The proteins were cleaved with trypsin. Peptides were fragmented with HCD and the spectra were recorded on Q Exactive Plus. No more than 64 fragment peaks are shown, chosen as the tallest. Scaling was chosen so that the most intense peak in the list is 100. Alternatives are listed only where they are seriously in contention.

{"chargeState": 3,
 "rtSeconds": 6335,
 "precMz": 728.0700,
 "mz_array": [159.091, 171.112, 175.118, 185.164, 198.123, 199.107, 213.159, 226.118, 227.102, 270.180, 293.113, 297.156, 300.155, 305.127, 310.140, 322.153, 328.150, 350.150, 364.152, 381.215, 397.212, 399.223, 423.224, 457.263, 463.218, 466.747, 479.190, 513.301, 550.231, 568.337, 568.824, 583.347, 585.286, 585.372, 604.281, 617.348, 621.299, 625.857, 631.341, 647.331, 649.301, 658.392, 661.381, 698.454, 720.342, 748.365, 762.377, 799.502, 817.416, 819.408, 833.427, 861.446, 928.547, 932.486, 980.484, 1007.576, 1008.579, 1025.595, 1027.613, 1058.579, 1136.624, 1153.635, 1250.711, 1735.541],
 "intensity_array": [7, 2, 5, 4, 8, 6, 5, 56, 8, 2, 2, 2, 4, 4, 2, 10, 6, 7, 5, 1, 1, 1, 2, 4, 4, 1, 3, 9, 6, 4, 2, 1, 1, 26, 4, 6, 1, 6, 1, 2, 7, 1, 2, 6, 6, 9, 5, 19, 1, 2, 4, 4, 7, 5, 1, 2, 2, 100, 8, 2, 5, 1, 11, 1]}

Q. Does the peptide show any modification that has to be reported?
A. No, there is none to report.

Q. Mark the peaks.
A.
175.118	y1 +R
585.372	y5
698.454	y6 +L
799.502	y7 +T
928.547	y8 +E
1025.595	y9 +P
513.301	y9(2+)
1250.711	y11 +PQ
625.857	y11(2+)
661.381	y12(2+) +A
350.150	b2 +WY
479.190	b3 +E
550.231	b4 +A
649.301	b5 +V
748.365	b6 +V
861.446	b7 +L
932.486	b8 +A
568.337	y5-17
1007.576	y9-18
1008.579	y9-17
1136.624	y10-17
568.824	y10-17(2+)
617.348	y11-17(2+)
322.153	a2
621.299	a5
171.112	internal AV
185.164	internal VL-28
198.123	internal PQ-28
199.107	internal PE-28
213.159	internal VL
226.118	internal PQ
227.102	internal PE
270.180	internal AVV
293.113	internal YE
297.156	internal APQ
300.155	internal EAV
310.140	internal PET-18
328.150	internal PET
364.152	internal YEA
399.223	internal EAVV
463.218	internal YEAV
159.091	imm W

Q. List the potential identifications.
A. WYEAVVLAPQPETLPLTVR
Confidence: very strong, 99%
Alternative assignments: -

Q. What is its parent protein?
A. Hydroxycarboxylate dehydrogenase A (hcxA, P45579), residues 178 to 196.

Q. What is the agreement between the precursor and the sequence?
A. By calculation the m/z is 728.0684, which means an error of +2.2 ppm.